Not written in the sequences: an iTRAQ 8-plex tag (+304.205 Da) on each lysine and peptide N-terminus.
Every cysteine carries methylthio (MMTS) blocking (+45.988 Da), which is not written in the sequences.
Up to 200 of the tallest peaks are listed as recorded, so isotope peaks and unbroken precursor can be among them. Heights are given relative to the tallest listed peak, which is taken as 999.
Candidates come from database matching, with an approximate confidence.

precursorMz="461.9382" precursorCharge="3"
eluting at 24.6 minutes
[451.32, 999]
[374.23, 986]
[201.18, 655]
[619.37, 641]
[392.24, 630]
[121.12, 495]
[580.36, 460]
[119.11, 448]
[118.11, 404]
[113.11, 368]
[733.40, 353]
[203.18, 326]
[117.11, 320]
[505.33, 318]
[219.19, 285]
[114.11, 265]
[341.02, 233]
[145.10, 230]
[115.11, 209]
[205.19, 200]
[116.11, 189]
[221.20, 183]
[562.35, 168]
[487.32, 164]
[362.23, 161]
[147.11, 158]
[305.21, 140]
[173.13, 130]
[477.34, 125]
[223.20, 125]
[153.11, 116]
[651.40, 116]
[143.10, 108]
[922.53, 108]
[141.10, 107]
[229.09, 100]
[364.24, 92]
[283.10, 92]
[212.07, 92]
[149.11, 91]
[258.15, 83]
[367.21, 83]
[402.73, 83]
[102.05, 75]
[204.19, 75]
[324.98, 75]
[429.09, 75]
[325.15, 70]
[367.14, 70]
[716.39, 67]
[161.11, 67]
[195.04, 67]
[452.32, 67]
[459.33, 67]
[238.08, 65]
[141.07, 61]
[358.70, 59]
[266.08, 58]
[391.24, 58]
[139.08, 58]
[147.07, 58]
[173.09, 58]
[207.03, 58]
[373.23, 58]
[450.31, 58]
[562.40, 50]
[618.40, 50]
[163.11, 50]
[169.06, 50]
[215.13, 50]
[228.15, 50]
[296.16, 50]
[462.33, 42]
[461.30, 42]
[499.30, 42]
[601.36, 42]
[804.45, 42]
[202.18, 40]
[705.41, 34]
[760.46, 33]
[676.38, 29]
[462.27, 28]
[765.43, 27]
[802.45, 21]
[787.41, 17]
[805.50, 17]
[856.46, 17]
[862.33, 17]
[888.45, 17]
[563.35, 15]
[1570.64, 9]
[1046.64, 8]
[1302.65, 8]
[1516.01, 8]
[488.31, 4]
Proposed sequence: SINNAEK (very strong)
Modified residues: only the fixed ones | Share of listed intensity explained: 51% | Bonds covered: 6 of 6 | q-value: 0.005 | Species: Homo sapiens | Observed mass: 1382.793 Da
Peaks accounted for: Imm-E at 102.05; tag reporter at 113.11; tag reporter at 114.11; tag reporter at 115.11; tag reporter at 116.11; tag reporter at 117.11; tag reporter at 118.11; tag reporter at 119.11; tag reporter at 121.12; a1+ at 364.24; b1+ at 392.24; y1+ at 451.32; a2+ at 477.34; b2-H2O+ at 487.32; b2+ at 505.33; y2-H2O+ at 562.35; y2-H2O+ M+1 at 563.35; y2+ at 580.36; b3-H2O+ at 601.36; b3+ at 619.37; y3+ at 651.40; a4+ at 705.41; b4-NH3+ at 716.39; b4+ at 733.40; y4+ at 765.43; b5-NH3+ at 787.41; b5+ at 804.45

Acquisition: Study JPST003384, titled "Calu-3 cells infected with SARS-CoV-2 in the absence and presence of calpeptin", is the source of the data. The sample was prepared from Homo sapiens. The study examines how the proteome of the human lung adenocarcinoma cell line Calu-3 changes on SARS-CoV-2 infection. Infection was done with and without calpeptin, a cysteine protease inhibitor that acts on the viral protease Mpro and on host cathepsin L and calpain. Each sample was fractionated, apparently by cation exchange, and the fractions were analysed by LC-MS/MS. Conditions of this sample: strain: Calu-3; material: cells. Digestion protease: trypsin. The mass spectrometer was TripleTOF 5600.